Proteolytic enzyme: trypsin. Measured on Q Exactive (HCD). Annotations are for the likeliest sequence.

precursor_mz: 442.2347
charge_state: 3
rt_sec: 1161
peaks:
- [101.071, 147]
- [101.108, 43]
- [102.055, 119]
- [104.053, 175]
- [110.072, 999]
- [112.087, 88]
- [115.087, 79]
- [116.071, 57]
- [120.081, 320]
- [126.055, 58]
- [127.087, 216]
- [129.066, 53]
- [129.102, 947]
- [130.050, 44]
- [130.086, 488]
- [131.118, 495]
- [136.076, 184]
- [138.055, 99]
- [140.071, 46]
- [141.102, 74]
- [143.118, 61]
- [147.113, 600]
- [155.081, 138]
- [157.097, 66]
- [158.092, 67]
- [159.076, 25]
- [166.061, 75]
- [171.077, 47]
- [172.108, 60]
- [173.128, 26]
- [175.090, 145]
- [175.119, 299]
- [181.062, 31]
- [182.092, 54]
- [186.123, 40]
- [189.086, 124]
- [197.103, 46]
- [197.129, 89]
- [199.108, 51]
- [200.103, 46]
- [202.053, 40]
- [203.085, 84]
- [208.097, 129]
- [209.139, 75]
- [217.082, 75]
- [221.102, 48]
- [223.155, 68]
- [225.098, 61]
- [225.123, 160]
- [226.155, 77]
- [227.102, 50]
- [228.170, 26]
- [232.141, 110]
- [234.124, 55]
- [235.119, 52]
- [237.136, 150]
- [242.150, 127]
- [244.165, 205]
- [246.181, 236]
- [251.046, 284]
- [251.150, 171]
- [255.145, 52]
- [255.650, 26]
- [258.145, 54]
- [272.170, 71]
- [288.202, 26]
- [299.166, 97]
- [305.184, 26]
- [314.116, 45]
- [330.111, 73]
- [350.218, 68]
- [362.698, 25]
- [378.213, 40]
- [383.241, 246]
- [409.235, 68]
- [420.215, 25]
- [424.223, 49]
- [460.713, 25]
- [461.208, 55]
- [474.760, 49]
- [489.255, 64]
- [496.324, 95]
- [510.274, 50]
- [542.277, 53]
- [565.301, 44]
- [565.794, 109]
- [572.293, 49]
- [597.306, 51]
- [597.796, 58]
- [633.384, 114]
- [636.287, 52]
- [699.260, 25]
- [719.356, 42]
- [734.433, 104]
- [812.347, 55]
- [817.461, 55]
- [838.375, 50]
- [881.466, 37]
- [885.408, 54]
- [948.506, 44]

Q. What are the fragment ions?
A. 147.113 (y1 +K); 246.181 (y2 +V); 383.241 (y3 +H); 496.324 (y4 +L); 633.384 (y5 +H); 734.433 (y6 +T); 881.466 (y7 +M[+15.9949]); 542.277 (y9^2 +AM); 242.150 (b2 +LQ); 129.102 (y1-H2O); 130.086 (y1-NH3); 228.170 (y2-H2O); 948.506 (y8-CH4SO); 510.274 (y9-CH4SO^2); 597.796 (y10-NH3^2); 225.123 (b2-NH3); 812.347 (b7-NH3); 350.218 (internal LHV); 489.255 (internal THLH); 101.071 (imm. Q); 101.108 (imm. K); 104.053 (imm. M); 110.072 (imm. H)

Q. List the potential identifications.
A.
* LQAMM[+15.9949]THLHVK (prob. 85%)
* LQAM[+15.9949]MTHLHVK (prob. 10%)
These differ only in where the modification sits.